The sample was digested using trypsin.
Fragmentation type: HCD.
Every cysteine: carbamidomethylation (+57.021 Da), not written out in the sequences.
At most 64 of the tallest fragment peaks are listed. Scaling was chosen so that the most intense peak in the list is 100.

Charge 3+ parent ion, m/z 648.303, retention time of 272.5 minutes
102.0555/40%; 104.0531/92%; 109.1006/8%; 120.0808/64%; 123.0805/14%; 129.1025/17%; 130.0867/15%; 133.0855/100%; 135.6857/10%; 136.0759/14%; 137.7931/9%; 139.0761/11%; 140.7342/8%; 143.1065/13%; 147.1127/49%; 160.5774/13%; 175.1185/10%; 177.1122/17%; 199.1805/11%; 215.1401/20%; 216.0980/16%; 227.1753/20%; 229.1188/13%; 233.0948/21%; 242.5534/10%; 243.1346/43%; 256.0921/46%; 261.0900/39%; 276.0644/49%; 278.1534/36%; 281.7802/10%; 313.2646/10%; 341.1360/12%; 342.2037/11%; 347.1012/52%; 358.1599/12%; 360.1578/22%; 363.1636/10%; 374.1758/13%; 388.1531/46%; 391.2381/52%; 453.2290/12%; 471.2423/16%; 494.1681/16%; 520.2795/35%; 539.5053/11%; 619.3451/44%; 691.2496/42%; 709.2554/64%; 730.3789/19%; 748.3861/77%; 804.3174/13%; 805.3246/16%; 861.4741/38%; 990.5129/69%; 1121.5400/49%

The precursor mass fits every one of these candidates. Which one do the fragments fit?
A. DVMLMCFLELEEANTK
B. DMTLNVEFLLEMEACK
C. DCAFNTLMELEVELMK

Candidate C: DCAFNTLMELEVELMK. b and y ions with a match: 1 for A, 1 for B and 13 for C.

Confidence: 99%
Peak labels: 147.1127 y1 | 278.1534 y2 | 391.2381 y3 | 520.2795 y4 | 619.3451 y5 | 748.3861 y6 | 861.4741 y7 | 990.5129 y8 | 1121.5400 y9 | 276.0644 b2 | 347.1012 b3 | 494.1681 b4 | 709.2554 b6 | 129.1025 y1-H2O | 130.0867 y1-NH3 | 730.3789 y6-H2O | 691.2496 b6-H2O | 805.3246 b7-NH3 | 215.1401 internal-TL | 216.0980 internal-NT | 229.1188 internal-EV | 233.0948 internal-ME-CO | 243.1346 internal-EL | 261.0900 internal-ME | 342.2037 internal-LEV | 358.1599 internal-EVE | 363.1636 internal-FNT | 374.1758 internal-LME | 471.2423 internal-ELEV | 102.0555 imm E | 104.0531 imm M | 120.0808 imm F